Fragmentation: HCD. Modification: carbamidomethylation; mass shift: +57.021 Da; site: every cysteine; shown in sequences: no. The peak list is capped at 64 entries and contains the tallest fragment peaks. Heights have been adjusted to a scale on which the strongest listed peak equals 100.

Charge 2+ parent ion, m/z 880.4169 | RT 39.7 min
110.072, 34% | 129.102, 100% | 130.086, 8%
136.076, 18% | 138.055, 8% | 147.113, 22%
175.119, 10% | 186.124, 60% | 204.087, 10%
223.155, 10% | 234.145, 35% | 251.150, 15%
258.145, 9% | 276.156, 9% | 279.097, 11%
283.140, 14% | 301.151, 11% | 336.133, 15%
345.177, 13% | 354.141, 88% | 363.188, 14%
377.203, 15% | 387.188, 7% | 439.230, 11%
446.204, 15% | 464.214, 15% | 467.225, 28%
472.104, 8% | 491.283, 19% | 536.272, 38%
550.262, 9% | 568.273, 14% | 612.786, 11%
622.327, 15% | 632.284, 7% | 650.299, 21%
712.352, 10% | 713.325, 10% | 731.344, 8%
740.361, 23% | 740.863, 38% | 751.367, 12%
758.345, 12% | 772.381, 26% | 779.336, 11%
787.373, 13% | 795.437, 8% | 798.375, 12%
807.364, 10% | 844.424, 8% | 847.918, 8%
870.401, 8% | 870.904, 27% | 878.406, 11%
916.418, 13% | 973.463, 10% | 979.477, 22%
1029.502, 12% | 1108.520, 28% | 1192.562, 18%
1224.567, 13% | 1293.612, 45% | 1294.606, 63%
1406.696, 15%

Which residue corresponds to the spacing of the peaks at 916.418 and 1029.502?
Subtraction gives 113.084, which matches the residue mass of leucine or isoleucine (L/I) (113.084).

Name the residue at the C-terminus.
Lysine, written K.

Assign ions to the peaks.
y1 +K (147.113) | y2 +E (276.156) | y4 +PY (536.272) | y6 +HN (787.373) | y7 +E (916.418) | y8 +L (1029.502) | y9 +Y (1192.562) | y10 +T (1293.612) | y11 +I (1406.696) | y12^2 +H (772.381) | b3 +SEH (354.141) | b4 +I (467.225) | b5 +T (568.273) | b6 +Y (731.344) | b7 +L (844.424) | b8 +E (973.463) | b10 +HN (1224.567) | b10^2 (612.786) | b13^2 +PYE (807.364) | y1-18 (129.102) | y1-17 (130.086) | y2-18 (258.145) | b3-18 (336.133) | b5-18 (550.262) | b6-18 (713.325) | a4 (439.230) | HI-28 internal (223.155) | HI internal (251.150) | imm(H) (110.072) | imm(Y) (136.076) | y10 13C (1294.606)

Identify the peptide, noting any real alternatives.
SEHITYLEHNPYEK (very strong, 99%)

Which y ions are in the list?
y1, y2, y4, y6, y7, y8, y9, y10, y11 and y12.

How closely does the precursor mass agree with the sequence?
Calculated m/z: 880.4179; error: -1.2 ppm.

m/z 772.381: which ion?
The ion y12^2 gives the peak at m/z 772.381; it corresponds to the last 12 residues (HITYLEHNPYEK), charge 2+.

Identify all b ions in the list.
b3, b4, b5, b6, b7, b8, b10 and b13.